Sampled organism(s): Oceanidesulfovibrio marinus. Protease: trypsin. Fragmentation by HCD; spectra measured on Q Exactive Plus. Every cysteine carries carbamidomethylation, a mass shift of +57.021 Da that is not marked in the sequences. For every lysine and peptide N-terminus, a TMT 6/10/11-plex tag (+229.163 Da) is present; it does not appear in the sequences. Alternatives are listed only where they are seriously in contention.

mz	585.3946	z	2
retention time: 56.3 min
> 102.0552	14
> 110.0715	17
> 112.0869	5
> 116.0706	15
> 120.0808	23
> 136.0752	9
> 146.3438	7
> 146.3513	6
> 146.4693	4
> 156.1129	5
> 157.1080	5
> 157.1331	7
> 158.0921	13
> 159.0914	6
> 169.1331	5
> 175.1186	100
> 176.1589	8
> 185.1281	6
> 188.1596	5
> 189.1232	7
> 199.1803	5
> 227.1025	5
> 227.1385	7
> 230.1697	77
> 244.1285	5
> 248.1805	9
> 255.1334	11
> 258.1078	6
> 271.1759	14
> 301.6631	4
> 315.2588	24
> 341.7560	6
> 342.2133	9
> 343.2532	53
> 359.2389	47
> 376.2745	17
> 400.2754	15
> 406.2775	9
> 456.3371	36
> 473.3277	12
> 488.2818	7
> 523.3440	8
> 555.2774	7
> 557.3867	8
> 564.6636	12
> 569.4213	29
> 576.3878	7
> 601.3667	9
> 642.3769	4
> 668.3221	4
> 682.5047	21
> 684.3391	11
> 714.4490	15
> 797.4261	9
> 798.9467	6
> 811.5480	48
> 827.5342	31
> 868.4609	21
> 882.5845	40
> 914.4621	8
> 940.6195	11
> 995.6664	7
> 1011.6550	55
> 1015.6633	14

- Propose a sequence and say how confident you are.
  LLLLEAIR (99%)

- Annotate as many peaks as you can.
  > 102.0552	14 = E immonium
> 110.0715	17 = none
> 112.0869	5 = R-NH3 immonium
> 116.0706	15 = none
> 120.0808	23 = none
> 136.0752	9 = none
> 146.3438	7 = none
> 146.3513	6 = none
> 146.4693	4 = none
> 156.1129	5 = none
> 157.1080	5 = y1-H2O
> 157.1331	7 = int AI-CO
> 158.0921	13 = y1-NH3
> 159.0914	6 = none
> 169.1331	5 = none
> 175.1186	100 = y1
> 176.1589	8 = none
> 185.1281	6 = int AI
> 188.1596	5 = none
> 189.1232	7 = none
> 199.1803	5 = none
> 227.1025	5 = none
> 227.1385	7 = none
> 230.1697	77 = cleaved tag
> 244.1285	5 = none
> 248.1805	9 = none
> 255.1334	11 = none
> 258.1078	6 = none
> 271.1759	14 = y2-NH3
> 301.6631	4 = none
> 315.2588	24 = a1
> 341.7560	6 = none
> 342.2133	9 = y3-NH3
> 343.2532	53 = b1
> 359.2389	47 = y3
> 376.2745	17 = none
> 400.2754	15 = none
> 406.2775	9 = none
> 456.3371	36 = b2
> 473.3277	12 = none
> 488.2818	7 = y4
> 523.3440	8 = none
> 555.2774	7 = none
> 557.3867	8 = none
> 564.6636	12 = none
> 569.4213	29 = b3
> 576.3878	7 = parent-H2O++
> 601.3667	9 = y5
> 642.3769	4 = none
> 668.3221	4 = none
> 682.5047	21 = b4
> 684.3391	11 = none
> 714.4490	15 = y6
> 797.4261	9 = none
> 798.9467	6 = none
> 811.5480	48 = b5
> 827.5342	31 = y7
> 868.4609	21 = none
> 882.5845	40 = b6
> 914.4621	8 = none
> 940.6195	11 = none
> 995.6664	7 = b7
> 1011.6550	55 = none
> 1015.6633	14 = none

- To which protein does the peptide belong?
  LysR family transcriptional regulator (E8L03_15795, A0ABX6NKS6), residues 42 to 49; it is shared, with other genes numbering 1.